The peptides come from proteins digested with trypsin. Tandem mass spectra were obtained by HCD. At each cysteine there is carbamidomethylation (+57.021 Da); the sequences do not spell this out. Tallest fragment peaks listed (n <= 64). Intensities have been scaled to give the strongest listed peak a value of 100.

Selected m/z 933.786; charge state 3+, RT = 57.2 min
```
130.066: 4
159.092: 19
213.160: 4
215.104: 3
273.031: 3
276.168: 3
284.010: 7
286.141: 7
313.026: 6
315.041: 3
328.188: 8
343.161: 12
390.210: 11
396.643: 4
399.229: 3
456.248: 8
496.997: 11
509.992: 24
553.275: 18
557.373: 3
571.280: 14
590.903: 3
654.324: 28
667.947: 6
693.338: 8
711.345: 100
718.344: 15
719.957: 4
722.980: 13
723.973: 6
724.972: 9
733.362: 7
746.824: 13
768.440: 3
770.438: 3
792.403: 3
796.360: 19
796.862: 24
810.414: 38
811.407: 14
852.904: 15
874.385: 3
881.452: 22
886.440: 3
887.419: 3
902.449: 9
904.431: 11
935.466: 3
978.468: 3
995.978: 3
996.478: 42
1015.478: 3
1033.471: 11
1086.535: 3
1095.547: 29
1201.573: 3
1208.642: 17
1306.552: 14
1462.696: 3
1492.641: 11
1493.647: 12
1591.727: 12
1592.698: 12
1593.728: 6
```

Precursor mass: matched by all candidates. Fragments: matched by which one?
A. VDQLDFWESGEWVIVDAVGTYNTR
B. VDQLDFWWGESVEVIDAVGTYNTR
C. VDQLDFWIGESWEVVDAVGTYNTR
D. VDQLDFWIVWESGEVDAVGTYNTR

A; VDQLDFWESGEWVIVDAVGTYNTR.

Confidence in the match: confident
Fragment annotation: 159.092 -> Imm-W, 213.160 -> int. VI, 215.104 -> b2, 276.168 -> y2, 286.141 -> int. VDA, 328.188 -> int. IVD, 343.161 -> b3, 390.210 -> y3, 399.229 -> int. IVDA, 456.248 -> b4, 553.275 -> y4, 571.280 -> b5, 654.324 -> y5, 693.338 -> y6-H2O, 711.345 -> y6, 718.344 -> b6, 792.403 -> y7-H2O, 810.414 -> y7, 881.452 -> y8, 904.431 -> b7, 978.468 -> y9-H2O, 996.478 -> y9, 1033.471 -> b8, 1095.547 -> y10, 1208.642 -> y11, 1306.552 -> b11, 1492.641 -> b12, 1493.647 -> b12 isotope, 1591.727 -> b13